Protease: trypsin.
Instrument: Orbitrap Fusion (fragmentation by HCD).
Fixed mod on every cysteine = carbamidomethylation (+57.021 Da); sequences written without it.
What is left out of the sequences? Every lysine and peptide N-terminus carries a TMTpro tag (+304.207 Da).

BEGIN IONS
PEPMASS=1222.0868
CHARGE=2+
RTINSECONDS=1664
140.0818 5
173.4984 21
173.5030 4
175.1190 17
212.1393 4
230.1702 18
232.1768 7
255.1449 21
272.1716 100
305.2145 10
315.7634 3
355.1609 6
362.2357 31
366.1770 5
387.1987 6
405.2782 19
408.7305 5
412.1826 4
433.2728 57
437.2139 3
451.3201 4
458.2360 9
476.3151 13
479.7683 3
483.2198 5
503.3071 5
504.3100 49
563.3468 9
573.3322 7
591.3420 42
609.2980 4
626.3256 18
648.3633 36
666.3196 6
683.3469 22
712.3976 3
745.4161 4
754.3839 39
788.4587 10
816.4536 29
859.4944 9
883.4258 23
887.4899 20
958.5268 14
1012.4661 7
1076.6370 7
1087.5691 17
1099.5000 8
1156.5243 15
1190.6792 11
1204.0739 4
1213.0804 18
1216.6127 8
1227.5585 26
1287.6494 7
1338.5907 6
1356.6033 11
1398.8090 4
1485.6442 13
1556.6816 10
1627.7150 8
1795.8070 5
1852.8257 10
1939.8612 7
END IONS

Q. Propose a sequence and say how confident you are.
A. GAASGPAAAEEAGSEEAGPAGEPR
Chance of being right: 99%

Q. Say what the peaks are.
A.
  175.1190 y1
  255.1449 y2-NH3
  272.1716 y2
  305.2145 whole tag
  355.1609 internal EAGP
  362.2357 b1
  405.2782 a2
  433.2728 b2
  458.2360 y4
  476.3151 a3
  504.3100 b3
  563.3468 a4
  573.3322 b4-H2O
  591.3420 b4
  609.2980 y6-NH3
  626.3256 y6
  648.3633 b5
  666.3196 y7-NH3
  683.3469 y7
  745.4161 b6
  754.3839 y8
  788.4587 a7
  816.4536 b7
  859.4944 a8
  883.4258 y9
  887.4899 b8
  958.5268 b9
  1012.4661 y10
  1087.5691 b10
  1099.5000 y11
  1156.5243 y12
  1213.0804 prec-H2O^2
  1216.6127 b11
  1227.5585 y13
  1287.6494 b12
  1338.5907 y14-H2O
  1356.6033 y14
  1485.6442 y15
  1556.6816 y16
  1627.7150 y17
  1795.8070 y19
  1852.8257 y20
  1939.8612 y21

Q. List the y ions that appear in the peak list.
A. y1, y2, y4, y6, y7, y8, y9, y10, y11, y12, y13, y14, y15, y16, y17, y19, y20 and y21.